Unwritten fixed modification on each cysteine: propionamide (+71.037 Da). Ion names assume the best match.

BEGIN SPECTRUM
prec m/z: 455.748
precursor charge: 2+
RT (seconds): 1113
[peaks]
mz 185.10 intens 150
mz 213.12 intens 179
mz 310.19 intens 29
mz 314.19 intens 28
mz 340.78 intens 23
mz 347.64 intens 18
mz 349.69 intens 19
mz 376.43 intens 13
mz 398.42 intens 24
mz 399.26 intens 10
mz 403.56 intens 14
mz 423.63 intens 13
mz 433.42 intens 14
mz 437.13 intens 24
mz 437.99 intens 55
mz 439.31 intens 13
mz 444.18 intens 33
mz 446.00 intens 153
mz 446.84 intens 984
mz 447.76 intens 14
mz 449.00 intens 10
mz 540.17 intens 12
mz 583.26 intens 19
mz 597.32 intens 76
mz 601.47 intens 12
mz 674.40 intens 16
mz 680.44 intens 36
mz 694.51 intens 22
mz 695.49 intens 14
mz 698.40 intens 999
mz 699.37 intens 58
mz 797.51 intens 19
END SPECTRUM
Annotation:
310.19: y2
597.32: y5
698.40: y6
213.12: b2
314.19: b3
680.44: y6-18
340.78: y6-18^2
185.10: a2
446.84: p-18^2
699.37: y6 isotope
Top candidate: LVTGTEYK
Probability: 99%
PTMs: none | Chemical formula: C41H67N9O14 | Intensity explained: 83% | Order not shown by the fragments: L1-V2, G4-E6, Y7-K8

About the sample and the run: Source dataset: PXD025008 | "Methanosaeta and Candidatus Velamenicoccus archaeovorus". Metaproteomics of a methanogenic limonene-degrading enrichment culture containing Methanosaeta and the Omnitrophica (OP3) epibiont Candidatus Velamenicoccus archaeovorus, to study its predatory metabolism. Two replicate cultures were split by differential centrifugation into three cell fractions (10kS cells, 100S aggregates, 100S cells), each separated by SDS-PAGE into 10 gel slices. The sample: run type: fraction series; organism: Methanosaeta and Candidatus Velamenicoccus archaeovorus (enrichment culture); material: cells; medium: methanogenic medium with limonene as carbon source; extract: 10 000 S pellet (10kS cells); fraction: gel slice 04. Digestion protease: trypsin. Spectra were recorded on LTQ Orbitrap Velos using CID fragmentation. Low-resolution MS/MS; allow 0.5 m/z on fragment masses.